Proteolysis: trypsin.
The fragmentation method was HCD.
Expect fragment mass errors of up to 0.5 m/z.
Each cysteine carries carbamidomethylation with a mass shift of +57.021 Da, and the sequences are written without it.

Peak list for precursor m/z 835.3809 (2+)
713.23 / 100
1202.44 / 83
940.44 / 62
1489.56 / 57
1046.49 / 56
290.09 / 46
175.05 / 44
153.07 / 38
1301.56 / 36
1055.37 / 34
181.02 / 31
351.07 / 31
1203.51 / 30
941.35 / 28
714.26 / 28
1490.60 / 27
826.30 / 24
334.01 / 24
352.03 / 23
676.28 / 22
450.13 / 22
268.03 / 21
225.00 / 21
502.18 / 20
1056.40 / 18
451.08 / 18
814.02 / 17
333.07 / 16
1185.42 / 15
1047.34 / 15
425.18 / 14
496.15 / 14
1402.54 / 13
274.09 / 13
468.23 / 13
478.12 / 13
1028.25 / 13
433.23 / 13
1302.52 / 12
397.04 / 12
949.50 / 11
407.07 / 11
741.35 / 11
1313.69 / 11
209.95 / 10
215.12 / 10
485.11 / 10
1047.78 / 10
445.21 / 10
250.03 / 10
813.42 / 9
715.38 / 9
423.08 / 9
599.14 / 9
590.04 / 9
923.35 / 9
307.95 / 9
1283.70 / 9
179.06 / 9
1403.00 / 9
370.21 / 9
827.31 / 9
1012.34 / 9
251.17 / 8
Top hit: [+43.0058]-HSTVFDNLPNPDDR 0.90
Monoisotopic mass: 1668.7492 Da | Mass error: -1.2 ppm | Bonds covered: 10 of 13 | Neutral mass: 1668.747 Da
Marked peaks:
| m/z | ion |
|---|---|
| 153.07 | a1 |
| 175.05 | y1 |
| 181.02 | b1 |
| 250.03 | b2-H2O |
| 268.03 | b2 |
| 290.09 | y2 |
| 351.07 | b3-H2O |
| 450.13 | b4-H2O |
| 468.23 | b4 |
| 485.11 | y4-NH3 |
| 502.18 | y4 |
| 599.14 | y5-NH3 |
| 713.23 | y6 |
| 714.26 | y6 M+1 |
| 923.35 | y8-NH3 |
| 940.44 | y8 |
| 941.35 | y8 M+1 |
| 1055.37 | y9 |
| 1056.40 | y9 M+1 |
| 1185.42 | y10-NH3 |
| 1202.44 | y10 |
| 1203.51 | y10 M+1 |
| 1301.56 | y11 |
| 1302.52 | y11 M+1 |
| 1402.54 | y12 |
| 1489.56 | y13 |
| 1490.60 | y13 M+1 |